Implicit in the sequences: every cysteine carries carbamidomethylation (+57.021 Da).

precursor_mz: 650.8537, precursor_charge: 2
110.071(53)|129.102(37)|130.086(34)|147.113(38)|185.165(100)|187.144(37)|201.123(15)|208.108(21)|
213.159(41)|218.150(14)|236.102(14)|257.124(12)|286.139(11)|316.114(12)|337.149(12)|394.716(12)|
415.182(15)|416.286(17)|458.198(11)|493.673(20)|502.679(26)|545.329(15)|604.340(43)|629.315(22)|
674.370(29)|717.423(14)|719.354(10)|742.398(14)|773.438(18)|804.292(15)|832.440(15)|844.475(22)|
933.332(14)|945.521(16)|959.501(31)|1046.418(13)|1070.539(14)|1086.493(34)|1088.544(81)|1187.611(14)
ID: IVEDAVEQ(deam)GVLK (confidence 99%)
Modified residues: deamidation on Q8
Molecular formula: C57H97N13O21
Calculated mass: 1299.6922 Da
Explained intensity: 54%
Taxon: Homo sapiens
Stretches of unproven order: G9-L11
Peak annotations: a2+ at 185.165, y10+ at 1088.544, b2+ at 213.159, y1+ at 147.113, y1-H2O+ at 129.102, y1-NH3+ at 130.086, y9+ at 959.501, y6+ at 674.370, y8+ at 844.475, y7+ at 773.438, y4+ at 416.286, int. VEDA at 415.182, y5+ at 545.329, y11+ at 1187.611, y10-H2O+ at 1070.539, int. EDA at 316.114, int. DAV at 286.139

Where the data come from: Species: Homo sapiens. Sample details: material: right atrium biopsy; clinical group: mitral valve regurgitation; fraction: 3. Proteolysis: trypsin. Instrument used: Q Exactive. Fragmentation used: HCD.